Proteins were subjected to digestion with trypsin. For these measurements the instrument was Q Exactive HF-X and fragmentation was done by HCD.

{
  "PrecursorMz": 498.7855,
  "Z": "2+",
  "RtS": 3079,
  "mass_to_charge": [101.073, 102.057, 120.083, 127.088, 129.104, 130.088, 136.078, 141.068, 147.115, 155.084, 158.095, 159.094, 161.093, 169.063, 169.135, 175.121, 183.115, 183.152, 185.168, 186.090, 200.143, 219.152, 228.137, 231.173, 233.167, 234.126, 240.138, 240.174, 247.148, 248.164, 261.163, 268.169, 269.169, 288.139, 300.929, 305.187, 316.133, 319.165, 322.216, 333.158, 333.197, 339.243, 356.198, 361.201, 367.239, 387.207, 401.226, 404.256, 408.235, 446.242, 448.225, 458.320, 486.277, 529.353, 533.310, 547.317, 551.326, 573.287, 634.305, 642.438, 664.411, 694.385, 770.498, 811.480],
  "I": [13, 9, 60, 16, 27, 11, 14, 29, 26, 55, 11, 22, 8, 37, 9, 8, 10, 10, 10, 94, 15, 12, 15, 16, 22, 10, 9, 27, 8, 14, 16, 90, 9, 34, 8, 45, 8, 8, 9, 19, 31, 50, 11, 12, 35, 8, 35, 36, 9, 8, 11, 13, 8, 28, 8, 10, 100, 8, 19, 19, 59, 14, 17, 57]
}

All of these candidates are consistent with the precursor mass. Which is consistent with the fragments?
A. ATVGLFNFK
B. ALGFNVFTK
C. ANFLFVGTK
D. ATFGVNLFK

(C)

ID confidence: very high
Ion assignments:
551.326,y5
186.090,b2
120.083,imm(F)
664.411,y6
811.480,y7
305.187,y3
169.063,b2-NH3
404.256,y4
129.104,y1-H2O
147.115,y1
233.167,FL-CO internal
333.158,b3
261.163,FL internal
248.164,y2
219.152,FV-CO internal
158.095,a2
130.088,y1-NH3
408.235,FLF internal
533.310,y5-H2O
247.148,FV internal
316.133,b3-NH3
446.242,b4